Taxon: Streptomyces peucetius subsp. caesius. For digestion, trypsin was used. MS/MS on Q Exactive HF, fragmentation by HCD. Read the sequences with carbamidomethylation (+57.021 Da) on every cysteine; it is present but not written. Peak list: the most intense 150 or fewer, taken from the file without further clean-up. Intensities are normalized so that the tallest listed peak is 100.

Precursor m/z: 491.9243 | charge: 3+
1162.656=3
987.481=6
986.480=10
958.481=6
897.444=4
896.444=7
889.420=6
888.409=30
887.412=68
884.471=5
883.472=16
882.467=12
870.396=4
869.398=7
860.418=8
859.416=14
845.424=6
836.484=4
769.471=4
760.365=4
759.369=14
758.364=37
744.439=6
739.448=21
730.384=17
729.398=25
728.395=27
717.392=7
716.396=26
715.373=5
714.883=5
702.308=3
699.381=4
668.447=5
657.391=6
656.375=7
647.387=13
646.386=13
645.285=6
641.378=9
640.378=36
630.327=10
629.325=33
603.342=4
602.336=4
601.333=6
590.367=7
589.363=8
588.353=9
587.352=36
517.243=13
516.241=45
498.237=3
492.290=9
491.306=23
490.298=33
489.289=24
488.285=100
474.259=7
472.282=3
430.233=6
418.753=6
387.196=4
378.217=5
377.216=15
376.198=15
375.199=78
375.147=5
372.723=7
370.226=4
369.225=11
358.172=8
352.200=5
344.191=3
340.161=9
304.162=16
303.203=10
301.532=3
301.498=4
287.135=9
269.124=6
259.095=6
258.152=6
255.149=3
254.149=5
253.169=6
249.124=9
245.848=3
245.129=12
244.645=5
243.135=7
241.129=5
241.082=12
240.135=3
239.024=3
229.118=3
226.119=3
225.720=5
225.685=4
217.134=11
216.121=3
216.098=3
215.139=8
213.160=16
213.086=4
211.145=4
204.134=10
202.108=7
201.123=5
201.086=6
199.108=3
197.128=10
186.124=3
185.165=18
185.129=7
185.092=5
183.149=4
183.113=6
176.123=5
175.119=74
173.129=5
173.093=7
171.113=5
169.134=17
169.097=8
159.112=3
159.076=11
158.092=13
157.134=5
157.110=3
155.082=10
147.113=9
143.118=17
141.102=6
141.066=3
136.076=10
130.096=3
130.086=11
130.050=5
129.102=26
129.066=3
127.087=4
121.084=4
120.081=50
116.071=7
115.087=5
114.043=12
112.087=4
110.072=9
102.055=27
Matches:
1) TREELEEVLAER	secure, 99%
Mods: none | Mass error: +2.7 ppm | Intensity explained: 51% | Bond coverage: 9 of 11 | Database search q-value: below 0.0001 | Source protein: RNA polymerase-binding protein RbpA (rbpA, A0ABY6I4U8) | Residues: 91-102 | Measured neutral mass: 1472.751 Da | Order not shown by the fragments: T1-E3
Identified fragments:
immonium E: 102.055
immonium R-17: 112.087
y1-18: 157.110
int. LA-28: 157.134
y1-17: 158.092
int. AE-28: 173.093
y1: 175.119
y1 iso1: 176.123
int. LA: 185.129
int. VL-28: 185.165
int. AE: 201.086
int. EV-28: 201.123
int. VL: 213.160
int. EL-28: 215.139
int. EV: 229.118
int. EE-18: 241.082
b2-17: 241.129
int. EL: 243.135
y4^2: 244.645
int. EE: 259.095
y2-17: 287.135
y2: 304.162
y3-17: 358.172
y3: 375.199
y3 iso1: 376.198
b3: 387.196
y4: 488.285
y4 iso1: 489.289
b4-18: 498.237
b4: 516.241
b4 iso1: 517.243
y5: 587.352
y5 iso1: 588.353
a5: 601.333
a5 iso1: 602.336
b5: 629.325
b5 iso1: 630.327
y6: 716.396
b6: 758.364
b6 iso1: 759.369
a7: 859.416
a7 iso1: 860.418
b7-18: 869.398
b7-18 iso1: 870.396
b7: 887.412
b7 iso1: 888.409
b7 iso2: 889.420
a8: 958.481
b8: 986.480
b8 iso1: 987.481
Another precursor seems to contribute: LRLETDPGVLTTR [z=3] - y3 377.216, y4 490.298, y5 589.363, y6 646.386, b6 728.395, b8 882.467